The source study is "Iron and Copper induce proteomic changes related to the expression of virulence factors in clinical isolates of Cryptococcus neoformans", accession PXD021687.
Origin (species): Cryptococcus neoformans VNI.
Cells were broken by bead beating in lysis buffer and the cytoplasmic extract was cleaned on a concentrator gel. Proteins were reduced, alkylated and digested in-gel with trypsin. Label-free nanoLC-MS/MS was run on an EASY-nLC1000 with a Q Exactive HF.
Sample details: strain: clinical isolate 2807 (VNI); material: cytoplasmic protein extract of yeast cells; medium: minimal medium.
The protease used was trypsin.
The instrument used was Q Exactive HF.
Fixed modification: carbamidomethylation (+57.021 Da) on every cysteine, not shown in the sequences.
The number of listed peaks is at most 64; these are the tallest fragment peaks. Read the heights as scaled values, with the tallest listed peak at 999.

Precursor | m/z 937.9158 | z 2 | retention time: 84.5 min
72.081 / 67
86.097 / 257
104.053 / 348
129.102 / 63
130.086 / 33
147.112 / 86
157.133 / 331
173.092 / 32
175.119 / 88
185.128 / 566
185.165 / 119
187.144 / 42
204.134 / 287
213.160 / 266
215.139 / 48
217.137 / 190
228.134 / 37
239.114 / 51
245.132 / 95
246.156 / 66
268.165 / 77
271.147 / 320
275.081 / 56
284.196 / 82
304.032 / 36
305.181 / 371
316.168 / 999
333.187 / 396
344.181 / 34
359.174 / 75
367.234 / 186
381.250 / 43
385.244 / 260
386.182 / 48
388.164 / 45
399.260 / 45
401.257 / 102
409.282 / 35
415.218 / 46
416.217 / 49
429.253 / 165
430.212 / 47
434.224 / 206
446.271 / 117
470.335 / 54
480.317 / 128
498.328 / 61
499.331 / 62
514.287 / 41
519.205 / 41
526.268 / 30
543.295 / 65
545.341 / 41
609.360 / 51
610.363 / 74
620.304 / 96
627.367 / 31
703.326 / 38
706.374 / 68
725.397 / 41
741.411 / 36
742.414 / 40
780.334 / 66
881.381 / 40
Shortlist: {"AIMINCYQTCWETGK": "secure, 99%"}
PTMs: only the fixed ones; Monoisotopic mass: 1873.8161 Da; Precursor mass error: +0.5 ppm; Share of listed intensity explained: 59%; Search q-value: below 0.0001; Organism: Cryptococcus neoformans
Peak annotations:
72.081 / 67 = ?
86.097 / 257 = Imm-L/I
104.053 / 348 = Imm-M
129.102 / 63 = y1-H2O
130.086 / 33 = y1-NH3
147.112 / 86 = y1
157.133 / 331 = a2
173.092 / 32 = ?
175.119 / 88 = ?
185.128 / 566 = b2
185.165 / 119 = ?
187.144 / 42 = ?
204.134 / 287 = y2
213.160 / 266 = ?
215.139 / 48 = ?
217.137 / 190 = internal IM-CO
228.134 / 37 = internal IN
239.114 / 51 = ?
245.132 / 95 = internal IM
246.156 / 66 = ?
268.165 / 77 = ?
271.147 / 320 = ?
275.081 / 56 = internal NC
284.196 / 82 = ?
304.032 / 36 = ?
305.181 / 371 = y3
316.168 / 999 = b3
333.187 / 396 = ?
344.181 / 34 = ?
359.174 / 75 = internal MIN
367.234 / 186 = ?
381.250 / 43 = ?
385.244 / 260 = ?
386.182 / 48 = ?
388.164 / 45 = internal INC
399.260 / 45 = ?
401.257 / 102 = a4
409.282 / 35 = ?
415.218 / 46 = ?
416.217 / 49 = y4-H2O
429.253 / 165 = b4
430.212 / 47 = ?
434.224 / 206 = y4
446.271 / 117 = ?
470.335 / 54 = ?
480.317 / 128 = ?
498.328 / 61 = ?
499.331 / 62 = ?
514.287 / 41 = ?
519.205 / 41 = internal MINC
526.268 / 30 = b5-NH3
543.295 / 65 = b5
545.341 / 41 = ?
609.360 / 51 = ?
610.363 / 74 = ?
620.304 / 96 = y5
627.367 / 31 = ?
703.326 / 38 = b6
706.374 / 68 = ?
725.397 / 41 = ?
741.411 / 36 = ?
742.414 / 40 = ?
780.334 / 66 = y6
881.381 / 40 = y7